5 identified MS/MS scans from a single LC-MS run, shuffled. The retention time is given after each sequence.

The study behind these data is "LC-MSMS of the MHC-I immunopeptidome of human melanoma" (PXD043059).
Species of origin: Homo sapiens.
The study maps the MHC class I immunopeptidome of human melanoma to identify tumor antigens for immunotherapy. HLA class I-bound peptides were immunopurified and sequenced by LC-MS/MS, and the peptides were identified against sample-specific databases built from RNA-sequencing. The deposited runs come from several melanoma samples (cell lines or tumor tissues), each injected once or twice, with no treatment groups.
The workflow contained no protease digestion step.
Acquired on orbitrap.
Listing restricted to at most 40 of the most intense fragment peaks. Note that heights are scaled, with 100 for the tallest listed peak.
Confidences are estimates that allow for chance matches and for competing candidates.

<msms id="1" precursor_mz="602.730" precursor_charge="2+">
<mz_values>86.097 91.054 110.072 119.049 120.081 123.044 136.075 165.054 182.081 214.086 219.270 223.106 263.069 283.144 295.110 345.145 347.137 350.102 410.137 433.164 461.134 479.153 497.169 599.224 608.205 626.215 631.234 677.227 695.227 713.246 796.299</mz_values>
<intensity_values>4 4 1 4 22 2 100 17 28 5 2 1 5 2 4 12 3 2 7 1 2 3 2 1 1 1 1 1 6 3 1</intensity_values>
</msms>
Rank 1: FM[+15.9949]DSESFYY
Est. probability: 0.99
Fragment assignments:
* 120.081 = Imm-F
* 136.075 = Imm-Y
* 182.081 = y1
* 263.069 = internal M[+15.9949]D
* 295.110 = b2
* 345.145 = y2
* 350.102 = internal M[+15.9949]DS
* 410.137 = b3
* 479.153 = b4-H2O
* 497.169 = b4
* 608.205 = b5-H2O
* 626.215 = b5
* 695.227 = b6-H2O
* 713.246 = b6
Recorded at 78.1 min

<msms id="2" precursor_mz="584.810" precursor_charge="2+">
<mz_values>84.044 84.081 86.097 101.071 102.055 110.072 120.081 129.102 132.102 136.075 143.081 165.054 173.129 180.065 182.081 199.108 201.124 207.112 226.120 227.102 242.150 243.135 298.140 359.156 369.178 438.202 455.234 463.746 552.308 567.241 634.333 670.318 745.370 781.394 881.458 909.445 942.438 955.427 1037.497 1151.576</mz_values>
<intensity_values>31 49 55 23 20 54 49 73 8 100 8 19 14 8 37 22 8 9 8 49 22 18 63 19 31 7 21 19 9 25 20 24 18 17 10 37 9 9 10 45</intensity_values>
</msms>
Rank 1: AYRKDFQQL
Est. probability: 0.98
Fragment assignments:
* 84.044 = Imm-Q-NH3
* 84.081 = Imm-K-NH3
* 86.097 = Imm-L/I
* 101.071 = Imm-Q
* 120.081 = Imm-F
* 132.102 = y1
* 136.075 = Imm-Y
* 207.112 = a2
* 242.150 = y2-H2O
* 243.135 = y2-NH3
* 455.234 = b7 2+
* 634.333 = b5
* 781.394 = b6
* 881.458 = a7
* 909.445 = b7
* 1037.497 = b8
Recorded at 44.7 min

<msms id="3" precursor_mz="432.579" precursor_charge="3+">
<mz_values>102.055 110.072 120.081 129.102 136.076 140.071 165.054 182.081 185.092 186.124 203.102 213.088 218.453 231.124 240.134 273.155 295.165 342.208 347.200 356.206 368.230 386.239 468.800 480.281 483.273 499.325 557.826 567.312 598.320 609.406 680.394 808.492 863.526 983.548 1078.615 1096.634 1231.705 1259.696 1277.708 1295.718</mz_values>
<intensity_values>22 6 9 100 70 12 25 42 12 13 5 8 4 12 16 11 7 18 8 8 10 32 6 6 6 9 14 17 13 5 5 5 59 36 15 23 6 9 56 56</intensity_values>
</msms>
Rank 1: ETEKKLSGKLY
Est. probability: 0.99
Fragment assignments:
* 102.055 = a1
* 136.076 = Imm-Y
* 182.081 = y1
* 203.102 = a2
* 213.088 = b2-H2O
* 273.155 = internal SGK
* 295.165 = y2
* 356.206 = b6-H2O 2+
* 368.230 = internal EKK-H2O
* 386.239 = internal EKK
* 468.800 = y8 2+
* 480.281 = y4
* 499.325 = internal EKKL
* 557.826 = b10 2+
* 567.312 = y5
* 598.320 = b5-H2O
* 680.394 = y6
* 808.492 = y7
* 983.548 = b9-H2O
* 1096.634 = b10-H2O
* 1295.718 = prec
Recorded at 36.3 min

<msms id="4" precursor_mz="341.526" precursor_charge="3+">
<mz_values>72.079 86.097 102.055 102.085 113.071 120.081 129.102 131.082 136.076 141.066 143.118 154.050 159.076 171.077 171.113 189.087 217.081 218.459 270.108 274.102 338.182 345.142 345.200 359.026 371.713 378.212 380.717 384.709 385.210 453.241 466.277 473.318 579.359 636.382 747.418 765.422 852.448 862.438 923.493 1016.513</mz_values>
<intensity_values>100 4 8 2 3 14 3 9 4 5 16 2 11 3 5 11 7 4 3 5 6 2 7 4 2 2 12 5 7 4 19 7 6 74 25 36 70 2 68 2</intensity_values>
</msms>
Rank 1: VASEGIKRY
Est. probability: 0.99
Fragment assignments:
* 72.079 = Imm-V
* 86.097 = Imm-L/I
* 102.055 = Imm-E
* 131.082 = internal AS-CO
* 136.076 = Imm-Y
* 141.066 = internal AS-H2O
* 143.118 = a2
* 159.076 = internal AS
* 171.113 = b2
* 189.087 = internal SE-CO
* 217.081 = internal SE
* 274.102 = internal SEG
* 338.182 = y2
* 345.142 = internal ASEG
* 453.241 = y8-H2O 2+
* 466.277 = y3
* 579.359 = y4
* 636.382 = y5
* 747.418 = y6-H2O
* 765.422 = y6
* 852.448 = y7
* 923.493 = y8
Recorded at 30.0 min

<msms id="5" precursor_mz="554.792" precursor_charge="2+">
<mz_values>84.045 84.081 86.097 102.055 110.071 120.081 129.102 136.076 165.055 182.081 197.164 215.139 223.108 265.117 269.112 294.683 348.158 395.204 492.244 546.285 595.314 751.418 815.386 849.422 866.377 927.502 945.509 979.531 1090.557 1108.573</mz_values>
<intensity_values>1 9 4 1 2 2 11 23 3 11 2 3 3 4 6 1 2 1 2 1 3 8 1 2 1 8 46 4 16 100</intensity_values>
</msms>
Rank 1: ELDRSLGRY
Est. probability: 0.99
Fragment assignments:
* 84.045 = Imm-E-H2O
* 86.097 = Imm-L/I
* 102.055 = a1
* 136.076 = Imm-Y
* 182.081 = y1
* 215.139 = a2
* 395.204 = y3
* 595.314 = y5
* 751.418 = y6
* 849.422 = y7-NH3
* 927.502 = b8
* 979.531 = y8
* 1108.573 = prec
Recorded at 45.6 min